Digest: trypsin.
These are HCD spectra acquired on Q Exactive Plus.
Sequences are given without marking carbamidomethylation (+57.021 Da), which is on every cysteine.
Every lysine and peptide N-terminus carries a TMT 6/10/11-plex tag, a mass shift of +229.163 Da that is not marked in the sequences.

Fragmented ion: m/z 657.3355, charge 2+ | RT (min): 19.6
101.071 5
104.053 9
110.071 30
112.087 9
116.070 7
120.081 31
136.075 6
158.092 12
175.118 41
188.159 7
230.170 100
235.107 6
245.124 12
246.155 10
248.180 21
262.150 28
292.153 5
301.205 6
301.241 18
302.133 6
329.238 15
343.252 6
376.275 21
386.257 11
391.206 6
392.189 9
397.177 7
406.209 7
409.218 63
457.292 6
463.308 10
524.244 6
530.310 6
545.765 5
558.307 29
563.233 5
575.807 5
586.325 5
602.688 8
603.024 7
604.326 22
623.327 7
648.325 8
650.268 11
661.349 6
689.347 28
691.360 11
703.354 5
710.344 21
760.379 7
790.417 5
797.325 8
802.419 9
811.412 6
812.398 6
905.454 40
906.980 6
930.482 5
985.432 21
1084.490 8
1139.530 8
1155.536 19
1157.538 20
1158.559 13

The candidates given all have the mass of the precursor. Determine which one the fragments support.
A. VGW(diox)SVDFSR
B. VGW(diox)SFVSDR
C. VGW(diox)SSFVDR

Candidate A: VGW(diox)SVDFSR. Matches (b and y ions) = 11 for A, 8 for B and 8 for C.

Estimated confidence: good
Peak identities:
| m/z | ion |
|---|---|
| 230.170 | tag ion |
| 409.218 | y3 |
| 175.118 | y1 |
| 905.454 | b6 |
| 120.081 | imm. F |
| 262.150 | y2 |
| 604.326 | b3 |
| 985.432 | y8 |
| 710.344 | y6 |
| 301.241 | a1 |
| 329.238 | b1 |
| 158.092 | y1-NH3 |
| 245.124 | y2-NH3 |
| 691.360 | b4 |
| 386.257 | b2 |
| 392.189 | y3-NH3 |
| 112.087 | imm. R-NH3 |
| 648.325 | p-H2O++ |
| 391.206 | y3-H2O |
| 302.133 | int(SVD) |
| 524.244 | y4 |
| 235.107 | int(FS) |